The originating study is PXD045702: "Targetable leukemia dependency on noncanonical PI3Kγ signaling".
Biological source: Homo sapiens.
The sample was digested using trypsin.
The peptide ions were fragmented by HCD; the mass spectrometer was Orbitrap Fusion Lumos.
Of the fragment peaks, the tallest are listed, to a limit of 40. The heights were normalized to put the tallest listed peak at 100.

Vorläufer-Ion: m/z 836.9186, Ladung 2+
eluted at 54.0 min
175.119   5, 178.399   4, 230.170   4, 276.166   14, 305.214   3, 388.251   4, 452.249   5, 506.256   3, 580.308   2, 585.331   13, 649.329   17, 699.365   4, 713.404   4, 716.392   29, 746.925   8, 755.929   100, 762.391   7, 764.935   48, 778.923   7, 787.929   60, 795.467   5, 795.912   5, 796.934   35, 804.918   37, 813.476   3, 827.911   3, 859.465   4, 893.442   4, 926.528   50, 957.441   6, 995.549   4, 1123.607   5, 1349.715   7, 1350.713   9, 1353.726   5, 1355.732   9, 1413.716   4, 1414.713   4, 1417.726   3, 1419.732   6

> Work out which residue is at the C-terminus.
Arginine, symbol R.

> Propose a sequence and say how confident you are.
(+304.21)-M(+15.99)QS(+79.97)PIPLTETR, very high, 99%

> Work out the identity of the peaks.
787.929 is parent-H3PO4^2, 926.528 is y8, 804.918 is parent-CH4SO^2, 716.392 is y6, 649.329 is b3-H3PO4, 276.166 is y2, 957.441 is b5, 175.119 is y1, 1123.607 is y10-H3PO4, 452.249 is b1, 893.442 is b5-CH4SO, 699.365 is y6-NH3, 859.465 is b5-H3PO4, 995.549 is y9-H3PO4, 827.911 is parent-H2O^2, 506.256 is y4, 305.214 is cleaved tag, 580.308 is b2

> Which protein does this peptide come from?
Cytoplasmic tRNA 2-thiolation protein 2 (CTU2, Q2VPK5), residues 417 to 427.